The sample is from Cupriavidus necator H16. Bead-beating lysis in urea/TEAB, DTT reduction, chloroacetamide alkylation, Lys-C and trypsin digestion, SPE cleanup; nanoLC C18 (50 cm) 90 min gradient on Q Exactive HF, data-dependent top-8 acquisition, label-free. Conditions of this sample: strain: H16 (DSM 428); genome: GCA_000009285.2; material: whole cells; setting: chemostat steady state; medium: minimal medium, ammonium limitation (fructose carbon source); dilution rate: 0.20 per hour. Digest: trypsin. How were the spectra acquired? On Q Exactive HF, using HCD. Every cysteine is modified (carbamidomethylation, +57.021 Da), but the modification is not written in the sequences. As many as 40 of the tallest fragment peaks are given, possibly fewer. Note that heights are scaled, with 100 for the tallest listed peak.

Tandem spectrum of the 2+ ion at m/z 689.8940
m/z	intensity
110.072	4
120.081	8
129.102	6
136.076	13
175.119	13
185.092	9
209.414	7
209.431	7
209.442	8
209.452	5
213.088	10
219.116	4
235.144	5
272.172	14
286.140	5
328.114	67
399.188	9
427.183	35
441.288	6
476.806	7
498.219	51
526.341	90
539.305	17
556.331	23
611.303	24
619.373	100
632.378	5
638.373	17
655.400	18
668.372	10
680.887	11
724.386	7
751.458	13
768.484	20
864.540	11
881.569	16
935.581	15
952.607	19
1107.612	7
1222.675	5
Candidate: [Delta:H(2)C(2)]-DADVALLVGARPR
Confidence: probable, 90%
Close rivals: none
Intensity explained: 88%
Bonds covered: 10 of 12
Protein: Malate dehydrogenase (mdh, Q0K8F5)
Location: 81-93
Taxon: Cupriavidus necator
Precursor neutral mass: 1377.773 Da
Residues whose order the peaks leave open: G9-R11
Matched peaks:
110.072	4	unassigned
120.081	8	unassigned
129.102	6	unassigned
136.076	13	unassigned
175.119	13	y1
185.092	9	a2
209.414	7	unassigned
209.431	7	unassigned
209.442	8	unassigned
209.452	5	unassigned
213.088	10	b2
219.116	4	unassigned
235.144	5	unassigned
272.172	14	y2
286.140	5	internal ADV
328.114	67	b3
399.188	9	a4
427.183	35	b4
441.288	6	y8^2+
476.806	7	y9^2+
498.219	51	b5
526.341	90	y10^2+
539.305	17	y5-NH3
556.331	23	y5
611.303	24	b6
619.373	100	y12^2+
632.378	5	unassigned
638.373	17	y6-NH3
655.400	18	y6
668.372	10	unassigned
680.887	11	parent-H2O^2+
724.386	7	b7
751.458	13	y7-NH3
768.484	20	y7
864.540	11	y8-NH3
881.569	16	y8
935.581	15	y9-NH3
952.607	19	y9
1107.612	7	b11
1222.675	5	unassigned